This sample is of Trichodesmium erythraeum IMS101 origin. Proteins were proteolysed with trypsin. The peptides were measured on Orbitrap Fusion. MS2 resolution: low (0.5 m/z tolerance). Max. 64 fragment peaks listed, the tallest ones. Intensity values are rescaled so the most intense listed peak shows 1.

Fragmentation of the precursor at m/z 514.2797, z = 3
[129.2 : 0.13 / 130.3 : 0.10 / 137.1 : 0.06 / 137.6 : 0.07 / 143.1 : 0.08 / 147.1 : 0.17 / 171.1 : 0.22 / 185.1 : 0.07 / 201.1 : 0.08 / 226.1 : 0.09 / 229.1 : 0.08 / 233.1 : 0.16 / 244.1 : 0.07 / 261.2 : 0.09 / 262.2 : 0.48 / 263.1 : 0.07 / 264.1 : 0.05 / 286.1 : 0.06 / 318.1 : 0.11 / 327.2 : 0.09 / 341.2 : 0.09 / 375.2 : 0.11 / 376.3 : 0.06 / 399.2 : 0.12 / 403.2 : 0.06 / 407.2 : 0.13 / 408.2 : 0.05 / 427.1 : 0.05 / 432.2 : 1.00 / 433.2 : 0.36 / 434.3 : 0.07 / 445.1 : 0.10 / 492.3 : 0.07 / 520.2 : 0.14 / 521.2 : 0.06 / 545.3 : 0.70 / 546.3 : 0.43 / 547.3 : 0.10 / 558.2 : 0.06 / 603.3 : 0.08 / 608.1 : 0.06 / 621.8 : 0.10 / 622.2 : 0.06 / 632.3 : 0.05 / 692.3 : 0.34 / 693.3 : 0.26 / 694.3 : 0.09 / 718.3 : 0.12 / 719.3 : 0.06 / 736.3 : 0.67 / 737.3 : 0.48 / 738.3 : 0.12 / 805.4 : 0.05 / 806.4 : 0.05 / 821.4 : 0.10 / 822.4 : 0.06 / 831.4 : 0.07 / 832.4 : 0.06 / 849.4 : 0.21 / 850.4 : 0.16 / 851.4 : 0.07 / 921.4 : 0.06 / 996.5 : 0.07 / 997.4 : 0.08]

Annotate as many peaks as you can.
147.1 y1+
244.1 y2-H2O+
262.2 y2+
375.2 y3+
403.2 y7++
407.2 b3+
432.2 y4+
433.2 y4+ 13C
492.3 a4+
520.2 b4+
521.2 b4+ 13C
545.3 y5+
603.3 b5-H2O+
692.3 y6+
718.3 b6-H2O+
736.3 b6+
805.4 y7+
831.4 b7-H2O+
849.4 b7+
996.5 b8+

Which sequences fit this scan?
1. KYDLTDLFLGLDK, 99%

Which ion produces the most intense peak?
m/z 432.2 corresponds to y4+, i.e. the last 4 residues (GLDK), charge 1+.